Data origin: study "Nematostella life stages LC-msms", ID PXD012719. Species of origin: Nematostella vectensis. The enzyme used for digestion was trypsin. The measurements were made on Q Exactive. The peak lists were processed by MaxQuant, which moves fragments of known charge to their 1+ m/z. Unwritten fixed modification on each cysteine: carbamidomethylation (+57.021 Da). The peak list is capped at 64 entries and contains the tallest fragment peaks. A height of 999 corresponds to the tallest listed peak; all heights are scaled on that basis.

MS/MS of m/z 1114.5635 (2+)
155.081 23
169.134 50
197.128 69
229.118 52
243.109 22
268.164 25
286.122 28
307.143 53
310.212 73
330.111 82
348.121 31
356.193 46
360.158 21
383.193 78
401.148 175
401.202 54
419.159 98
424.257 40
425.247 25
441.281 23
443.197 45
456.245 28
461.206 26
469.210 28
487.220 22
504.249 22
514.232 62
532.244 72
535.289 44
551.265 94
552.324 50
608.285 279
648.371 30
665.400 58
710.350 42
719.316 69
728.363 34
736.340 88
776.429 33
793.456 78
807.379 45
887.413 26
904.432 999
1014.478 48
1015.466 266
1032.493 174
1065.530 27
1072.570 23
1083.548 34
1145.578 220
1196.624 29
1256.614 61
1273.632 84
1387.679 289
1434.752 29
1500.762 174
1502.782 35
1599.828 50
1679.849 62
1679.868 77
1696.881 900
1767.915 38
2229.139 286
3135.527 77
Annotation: y2 +CK = 307.143 | y4 +PF = 551.265 | y5 +G = 608.285 | y6 +Q = 736.340 | y7 +A = 807.379 | y8 +P = 904.432 | y9 +Q = 1032.493 | y10 +I = 1145.578 | y11 +Q = 1273.632 | y12 +N = 1387.679 | y13 +L = 1500.762 | y14 +V = 1599.828 | y15 +P = 1696.881 | y16 +A = 1767.915 | b2 +ID = 229.118 | b3 +M = 360.158 | b4 +T = 461.206 | b5 +A = 532.244 | b7 +PV = 728.363 | b10 +LNQ = 1083.548 | b11 +I = 1196.624 | y6-NH3 = 719.316 | y8-NH3 = 887.413 | y9-NH3 = 1015.466 | y11-NH3 = 1256.614 | y15-NH3 = 1679.849 | b4-H2O = 443.197 | b5-H2O = 514.232 | b7-H2O = 710.350 | b10-H2O = 1065.530 | a5 = 504.249 | internal GP = 155.081 | internal PV-CO = 169.134 | internal PV = 197.128 | internal NQ = 243.109 | internal APV = 268.164 | internal PVL = 310.212 | internal DMT-H2O = 330.111 | internal DMT = 348.121 | internal LNQ = 356.193 | internal DMTA = 419.159 | internal PVLN = 424.257 | internal PVLNQI = 665.400
Ranking:
* IDMTAPVLNQIQPAQGPFCK | almost certain
Mods: only the fixed ones; Elemental formula: C98H158N26O29S2; Backbone bonds with an ion: 16 of 19; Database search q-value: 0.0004; Source protein: HEBP2 protein (NEMVEDRAFT_v1g125664, A7SP48); Location: 25-44; Species: Nematostella vectensis; Measured neutral mass: 2227.112 Da; Residues the ladder does not order: I1-D2, P17-F18, C19-K20